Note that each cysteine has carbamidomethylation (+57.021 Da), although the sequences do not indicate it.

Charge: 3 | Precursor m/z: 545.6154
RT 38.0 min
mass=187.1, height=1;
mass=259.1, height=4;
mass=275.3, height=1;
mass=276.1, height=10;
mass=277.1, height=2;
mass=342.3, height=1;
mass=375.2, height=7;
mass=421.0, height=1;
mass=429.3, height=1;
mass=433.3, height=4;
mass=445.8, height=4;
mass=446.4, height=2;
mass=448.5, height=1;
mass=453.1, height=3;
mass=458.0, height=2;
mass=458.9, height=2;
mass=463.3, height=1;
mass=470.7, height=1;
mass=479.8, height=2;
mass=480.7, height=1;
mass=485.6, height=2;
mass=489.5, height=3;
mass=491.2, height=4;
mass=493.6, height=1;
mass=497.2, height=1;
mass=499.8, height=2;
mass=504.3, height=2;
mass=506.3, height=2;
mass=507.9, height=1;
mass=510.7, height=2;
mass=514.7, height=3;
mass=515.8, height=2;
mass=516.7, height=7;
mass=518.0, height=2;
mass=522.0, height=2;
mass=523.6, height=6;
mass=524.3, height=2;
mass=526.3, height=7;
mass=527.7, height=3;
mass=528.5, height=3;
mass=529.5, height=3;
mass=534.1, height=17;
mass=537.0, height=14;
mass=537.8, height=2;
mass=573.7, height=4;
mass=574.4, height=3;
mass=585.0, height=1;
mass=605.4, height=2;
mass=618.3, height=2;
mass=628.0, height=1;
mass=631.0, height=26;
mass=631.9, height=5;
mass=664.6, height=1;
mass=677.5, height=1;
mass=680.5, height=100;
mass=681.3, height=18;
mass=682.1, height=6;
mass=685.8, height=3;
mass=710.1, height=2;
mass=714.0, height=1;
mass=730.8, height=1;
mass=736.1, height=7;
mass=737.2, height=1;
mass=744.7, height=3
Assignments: b2-NH3 at 259.1; b2 at 276.1; b3 at 375.2; y8^2 at 445.8; y11^2 at 631.0; y12^2 at 680.5
Proposed sequence: FQVD(me)LQCGSSVKPR (prob. 65%); or FQVDLQCGSSVK(me)PR (prob. 15%)

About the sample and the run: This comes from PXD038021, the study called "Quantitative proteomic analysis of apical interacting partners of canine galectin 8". The origin of the sample is Canis lupus familiaris. Recorded for this sample: treatment: GST-galectin 8 pull-down; extract: apical biotinylation and two-step affinity purification. The peptides come from proteins digested with trypsin. The measurements used LTQ Orbitrap Elite as the mass spectrometer and CID for fragmentation. Fragment tolerance: 0.5 m/z.